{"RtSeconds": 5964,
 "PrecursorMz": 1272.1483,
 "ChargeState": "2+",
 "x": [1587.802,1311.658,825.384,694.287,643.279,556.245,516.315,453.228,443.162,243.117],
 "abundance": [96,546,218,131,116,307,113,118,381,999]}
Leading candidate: C[Pyro-carbamidomethyl]LDALSSLLYLPPEQQTDDLLR
P(correct): 35%
Not ruled out: other (confidence 65%)
Fragment matches:
443.162,b4+
516.315,y4+
556.245,b5+
643.279,b6+
825.384,b8-H2O+
1311.658,y11+
1587.802,y13+

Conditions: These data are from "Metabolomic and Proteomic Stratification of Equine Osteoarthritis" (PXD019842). The sample derives from Equus caballus. Sample details: material: synovial fluid; extract: ProteoMiner depleted. Digestion: trypsin. The measurements were made on Q Exactive.